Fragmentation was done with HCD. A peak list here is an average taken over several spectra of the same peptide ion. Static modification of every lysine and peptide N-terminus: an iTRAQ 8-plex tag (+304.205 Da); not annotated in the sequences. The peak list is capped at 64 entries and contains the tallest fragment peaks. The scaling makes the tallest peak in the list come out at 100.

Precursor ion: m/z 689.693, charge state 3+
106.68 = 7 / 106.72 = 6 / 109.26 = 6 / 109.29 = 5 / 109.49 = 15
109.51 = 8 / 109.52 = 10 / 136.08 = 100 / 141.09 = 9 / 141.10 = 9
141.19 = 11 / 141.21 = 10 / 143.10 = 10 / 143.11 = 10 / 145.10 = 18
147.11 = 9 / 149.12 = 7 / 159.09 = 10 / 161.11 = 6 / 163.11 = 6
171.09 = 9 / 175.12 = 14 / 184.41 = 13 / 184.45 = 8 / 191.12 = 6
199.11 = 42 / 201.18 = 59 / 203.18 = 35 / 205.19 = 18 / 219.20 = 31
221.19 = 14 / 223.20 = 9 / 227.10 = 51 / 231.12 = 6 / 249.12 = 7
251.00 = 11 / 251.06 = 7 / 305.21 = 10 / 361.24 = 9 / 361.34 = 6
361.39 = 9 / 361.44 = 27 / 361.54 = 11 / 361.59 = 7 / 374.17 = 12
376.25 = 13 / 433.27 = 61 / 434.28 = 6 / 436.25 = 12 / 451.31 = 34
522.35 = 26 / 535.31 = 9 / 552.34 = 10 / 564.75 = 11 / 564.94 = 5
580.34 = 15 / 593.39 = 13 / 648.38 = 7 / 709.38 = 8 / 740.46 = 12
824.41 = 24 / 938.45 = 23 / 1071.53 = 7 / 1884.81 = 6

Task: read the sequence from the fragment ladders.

The precursor at m/z 689.693 with charge 3+ has a neutral mass of 2066.057 Da.

y series from the C-terminal end, starting value H2O + H+ (19.018):
y1 451.31: +432.29 = K(+304.21)
y2 522.35: +71.04 = A
y3 593.39: +71.04 = A
y4 740.46: +147.07 = F
What remains between the final y ion and the whole peptide (MH+)? 1326.60 = a gap that this step does not resolve

b ions, from the N-terminus, starting at a proton (1.007):
b1 433.27: +432.26 = Q with the terminal +304.21
b2 580.34: +147.07 = F
b3 709.38: +129.04 = E
b4 824.41: +115.03 = D
b5 938.45: +114.04 = N

The complement of y 740.46 lies 389.16 from b 938.45: a gap that this step does not resolve

Result: QFEDN(389.16 Da)FAAK, incomplete where a mass is shown.

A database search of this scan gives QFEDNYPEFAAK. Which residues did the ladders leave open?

Gap 389.16 -> YPE (389.159)
Its calculated mass is 2066.057 Da, and the precursor gives 2066.057.

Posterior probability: 0.99
Fragment annotation:
136.08,immonium Y
305.21,cleaved tag
374.17,int PEF
433.27,b1
434.28,y1-NH3
451.31,y1
522.35,y2
552.34,a2
580.34,b2
593.39,y3
709.38,b3
740.46,y4
824.41,b4
938.45,b5